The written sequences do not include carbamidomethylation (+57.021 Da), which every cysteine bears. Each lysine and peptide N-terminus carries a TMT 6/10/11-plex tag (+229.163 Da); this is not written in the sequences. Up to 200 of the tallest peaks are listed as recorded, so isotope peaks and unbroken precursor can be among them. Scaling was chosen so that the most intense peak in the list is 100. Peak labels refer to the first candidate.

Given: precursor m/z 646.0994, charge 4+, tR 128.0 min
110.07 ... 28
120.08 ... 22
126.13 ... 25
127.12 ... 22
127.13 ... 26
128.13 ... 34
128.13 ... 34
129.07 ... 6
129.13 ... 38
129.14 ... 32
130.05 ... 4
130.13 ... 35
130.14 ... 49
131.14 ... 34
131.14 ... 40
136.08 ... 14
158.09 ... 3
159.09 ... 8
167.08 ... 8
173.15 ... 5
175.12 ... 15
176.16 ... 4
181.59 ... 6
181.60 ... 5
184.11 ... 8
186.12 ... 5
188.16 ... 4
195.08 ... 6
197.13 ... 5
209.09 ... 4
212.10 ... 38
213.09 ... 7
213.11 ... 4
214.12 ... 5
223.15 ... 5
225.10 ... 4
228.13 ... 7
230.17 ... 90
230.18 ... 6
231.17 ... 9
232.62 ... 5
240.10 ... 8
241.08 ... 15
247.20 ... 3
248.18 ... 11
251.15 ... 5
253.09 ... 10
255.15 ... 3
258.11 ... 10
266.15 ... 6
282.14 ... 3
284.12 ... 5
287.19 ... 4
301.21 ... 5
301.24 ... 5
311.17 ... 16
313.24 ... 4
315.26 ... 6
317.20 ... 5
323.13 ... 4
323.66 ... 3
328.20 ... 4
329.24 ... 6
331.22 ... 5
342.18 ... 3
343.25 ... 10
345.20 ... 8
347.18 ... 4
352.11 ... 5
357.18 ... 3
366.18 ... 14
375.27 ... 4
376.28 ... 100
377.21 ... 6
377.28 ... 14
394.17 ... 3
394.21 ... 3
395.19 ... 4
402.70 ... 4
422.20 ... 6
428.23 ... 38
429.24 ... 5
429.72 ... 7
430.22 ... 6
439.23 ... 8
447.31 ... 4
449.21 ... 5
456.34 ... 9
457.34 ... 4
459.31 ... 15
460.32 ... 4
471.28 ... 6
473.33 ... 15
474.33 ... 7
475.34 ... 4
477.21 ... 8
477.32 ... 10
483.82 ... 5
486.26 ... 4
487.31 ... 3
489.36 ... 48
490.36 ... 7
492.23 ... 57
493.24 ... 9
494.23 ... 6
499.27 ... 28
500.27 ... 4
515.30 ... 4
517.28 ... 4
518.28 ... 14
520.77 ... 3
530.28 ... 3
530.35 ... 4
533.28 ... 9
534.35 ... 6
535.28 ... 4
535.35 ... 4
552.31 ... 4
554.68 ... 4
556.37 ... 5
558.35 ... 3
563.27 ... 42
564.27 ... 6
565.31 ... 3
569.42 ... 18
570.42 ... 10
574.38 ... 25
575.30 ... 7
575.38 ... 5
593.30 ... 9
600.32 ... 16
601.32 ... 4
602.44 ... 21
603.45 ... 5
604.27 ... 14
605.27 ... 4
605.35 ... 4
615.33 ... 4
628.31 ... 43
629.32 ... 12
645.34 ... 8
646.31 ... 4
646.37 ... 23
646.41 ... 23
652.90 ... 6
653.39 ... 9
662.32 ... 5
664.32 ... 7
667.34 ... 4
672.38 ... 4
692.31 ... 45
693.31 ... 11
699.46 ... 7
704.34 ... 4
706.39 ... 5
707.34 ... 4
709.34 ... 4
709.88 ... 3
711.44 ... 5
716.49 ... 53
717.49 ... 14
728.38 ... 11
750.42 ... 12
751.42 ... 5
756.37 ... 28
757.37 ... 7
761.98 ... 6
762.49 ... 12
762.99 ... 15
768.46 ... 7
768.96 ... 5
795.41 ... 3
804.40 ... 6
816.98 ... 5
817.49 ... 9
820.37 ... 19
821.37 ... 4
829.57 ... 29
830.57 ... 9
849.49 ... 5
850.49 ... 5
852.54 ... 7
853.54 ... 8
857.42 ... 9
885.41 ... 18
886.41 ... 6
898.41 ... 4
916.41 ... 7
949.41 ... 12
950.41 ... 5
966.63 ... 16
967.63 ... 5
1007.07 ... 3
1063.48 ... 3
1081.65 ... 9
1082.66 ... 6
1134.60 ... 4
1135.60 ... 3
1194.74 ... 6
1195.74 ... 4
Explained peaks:
376.28 → y1
489.36 → y2
602.44 → y3
716.49 → y4
829.57 → y5
966.63 → y6
483.82 → y6 2+
1081.65 → y7
1194.74 → y8
711.44 → y10 2+
768.46 → y11 2+
816.98 → y12 2+
377.21 → b1
492.23 → b2
563.27 → b3
692.31 → b4
820.37 → b5
949.41 → b6
699.46 → y4-NH3
652.90 → y9-H2O 2+
653.39 → y9-NH3 2+
428.23 → b2-CH4SO
499.27 → b3-CH4SO
628.31 → b4-CH4SO
756.37 → b5-CH4SO
885.41 → b6-CH4SO
535.28 → a3
664.32 → a4
311.17 → int. PNV
342.18 → int. NVQ
357.18 → int. QLD
366.18 → int. LDH
439.23 → int. PNVQ
494.23 → int. QLDH
552.31 → int. PNVQL
667.34 → int. PNVQLD
110.07 → immonium H
230.17 → intact tag
126.13 → reporter ion
127.12 → reporter ion
127.13 → reporter ion
128.13 → reporter ion
128.13 → reporter ion
129.13 → reporter ion
129.14 → reporter ion
130.13 → reporter ion
130.14 → reporter ion
131.14 → reporter ion
131.14 → reporter ion
231.17 → intact tag 13C
377.28 → y1 13C
429.24 → b2-CH4SO 13C
490.36 → y2 13C
493.24 → b2 13C
500.27 → b3-CH4SO 13C
564.27 → b3 13C
603.45 → y3 13C
629.32 → b4-CH4SO 13C
693.31 → b4 13C
717.49 → y4 13C
757.37 → b5-CH4SO 13C
768.96 → y11 2+ 13C
817.49 → y12 2+ 13C
821.37 → b5 13C
830.57 → y5 13C
886.41 → b6-CH4SO 13C
950.41 → b6 13C
967.63 → y6 13C
1082.66 → y7 13C
1195.74 → y8 13C
Likeliest peptide: M[Oxidation]DAEQEPNVQLDHLNLLK
Reliability: 99%
Explained intensity: 60% | Backbone bonds with an ion: 16 of 17 | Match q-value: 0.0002 | Stretches of unproven order: V9-Q10

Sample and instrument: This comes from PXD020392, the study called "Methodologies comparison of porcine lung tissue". Species sampled: Sus scrofa domesticus. Recorded for this sample: material: lung tissue; tmt mix: control and hydrogen sulfide inhalation lung samples; fraction: fraction 4. The peptides result from digestion with trypsin. Instrument = Orbitrap Fusion Lumos; fragmentation = HCD.